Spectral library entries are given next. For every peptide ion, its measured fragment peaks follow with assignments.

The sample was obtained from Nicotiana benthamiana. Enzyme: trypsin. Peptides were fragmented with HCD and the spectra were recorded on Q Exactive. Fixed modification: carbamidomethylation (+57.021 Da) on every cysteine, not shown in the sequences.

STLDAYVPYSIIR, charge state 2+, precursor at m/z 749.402
152.070 18
159.077 15
169.098 13
171.076 20 b2-18
171.113 35
173.093 15
175.118 30 y1
189.087 19 b2
189.436 14
228.059 15
229.117 19 internal-LD
258.110 15
274.185 13
300.154 24 internal-LDA
404.703 16
467.869 16
513.267 16
847.503 98 y7
1010.166 20
1010.568 96 y8
1017.591 21
1081.604 56 y9
1196.633 100 y10
1253.341 20
1309.715 25 y11
1393.351 17
Confidence: 0.99

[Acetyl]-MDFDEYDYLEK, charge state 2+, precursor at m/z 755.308
155.081 4
159.091 9
169.133 6
171.112 4
173.128 4
174.058 63 b1
175.086 5
175.119 8
183.149 5
197.128 6
199.180 9
200.139 4
201.123 4
213.159 3
215.139 10 internal-LE-28
217.079 3
217.097 6
227.175 4
228.097 4
228.134 6
233.165 3
235.107 84 internal-DF-28
240.134 5
243.134 5 internal-LE
245.076 16 internal-DE
246.155 4
249.159 4 internal-YL-28
251.102 4 internal-YD-28
254.149 3
258.144 19 y2-18
263.102 35 internal-DF
276.155 19 y2
277.155 6 internal-YL
279.097 10 internal-YD
289.085 47 b2
306.145 3
341.218 3
353.217 3
356.193 4
360.118 5
367.234 4
378.129 40 internal-DFD
389.239 30 y3
390.131 5
392.140 7
392.186 5
408.146 11
436.153 9 b3
442.161 10 internal-YDY
507.167 7
512.302 3
521.223 3 internal-DYLE
523.168 16 internal-DEYD
551.178 6 b4
552.303 39 y4
553.191 3
571.197 3
586.332 14
614.321 4
652.365 3
658.236 4
667.328 34 y5
670.233 6
680.221 5 b5
684.287 5
686.228 11
711.375 17
714.385 5
715.378 5
776.407 3
785.263 5
799.313 6
813.466 3
814.452 3
816.430 3
830.392 62 y6
841.409 3
897.966 4
902.435 5
902.925 6
903.440 5
915.471 5
926.538 3
936.991 3
941.426 14 y7-18
948.314 3
959.435 53 y7
972.496 3
978.481 3
996.519 4
1023.588 5
1056.435 9
1057.456 5
1074.458 100 y8
1113.574 8
1221.529 20 y9
1284.640 5
1318.544 4 y10-18
1336.552 22 y10
1421.688 3
Confidence: 0.99

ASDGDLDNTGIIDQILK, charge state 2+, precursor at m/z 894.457
159.076 18 b2
159.091 16
169.133 7
173.056 7 internal-DG
175.118 15
197.128 7
199.180 6
201.123 11 internal-DL-28
205.100 8
213.159 9
215.138 7
216.097 12 internal-NT
228.134 6
229.117 10 internal-DL
233.095 11
242.185 5 y2-18
244.092 8 internal-DQ
256.092 13 b3-18
260.196 34 y2
261.157 6
274.103 9 b3
286.139 8 internal-GDL
288.082 30 internal-DGD
312.153 7
313.113 5 b4-18
331.125 11 b4
339.165 6
357.103 11
357.174 24 internal-IDQ
362.137 18
373.173 6
373.281 14 y3
375.113 21 internal-SDGD
375.203 7
400.144 6
401.169 10 internal-DGDL
410.131 15
426.201 7
428.140 23 b5-18
446.151 50 b5
460.203 6
470.261 8 internal-IIDQ
484.320 9
501.337 35 y4
513.229 6
514.217 10
516.190 7
527.288 6
531.241 17 a6
541.225 15 b6-18
559.237 16 b6
597.296 5
601.302 6
603.226 6
616.366 51 y5
640.367 6
656.254 5 b7-18
674.264 14 b7
675.277 6
677.334 7
725.323 6
729.451 61 y6
788.317 9
822.357 6
839.444 7
842.532 14 y7
872.338 9
885.939 6 parent-17^2
889.353 5 b9
899.554 90 y8
928.368 6 b10-18
953.471 6
954.484 9
970.477 7
976.478 6
982.592 7 y9-18
986.531 7
1000.605 50 y9
1040.496 6
1059.468 5
1084.544 5
1097.615 17 y10-17
1114.645 54 y10
1154.503 7
1155.509 11 b12-17
1201.586 38
1211.646 8
1212.659 23
1229.671 100 y11
1259.611 5
1315.629 22
1317.544 6
1318.566 6
1325.729 8 y12-17
1342.758 34 y12
1367.671 5
1368.692 14
1457.790 9 y13
1458.762 7
1515.800 10
Confidence: 0.99

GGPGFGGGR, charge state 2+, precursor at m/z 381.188
155.081 17
155.118 5
157.133 8
158.093 13 y1-17
159.076 8
159.112 9
169.097 4
171.112 12
171.149 8
172.108 6
173.128 28
175.119 48 y1
178.049 6
181.096 5
182.081 5
183.112 12
185.129 8
185.165 59
187.107 8
187.143 8
197.129 13
201.123 37
204.134 9
207.079 4
207.113 5
212.103 5 b3
213.160 13
215.139 27
216.135 9
219.149 5
226.119 9
230.150 6
234.145 16
240.134 8
241.130 5 a4
243.134 7
244.129 6
244.167 7
245.124 5
248.160 8
258.144 15
258.625 5
260.197 8
269.125 6 b4
270.145 4
271.177 4
272.171 6
276.153 4
281.122 6
283.129 8
288.203 8
289.161 5 y3
291.664 8
304.161 9
305.182 7
315.167 5
317.181 21
323.684 5
324.166 32 y7^2
343.198 8
346.183 35 y4
347.226 5
361.219 5
371.715 4
387.187 5
389.248 8
395.197 9
404.229 5
418.269 5
432.257 10
440.215 5
446.271 4
458.229 5
462.268 6
475.289 24
493.251 24 y5
499.298 9
500.276 9
503.291 8
515.245 12
517.316 6
518.293 29
531.288 6
533.291 15
547.331 10
549.299 100
550.275 63 y6
558.262 10
560.293 5
565.312 5
590.324 18
591.318 6
599.350 7
630.331 4
631.361 5
646.363 5
647.333 45 y7
648.352 20
649.365 6
661.360 4
Confidence: 0.99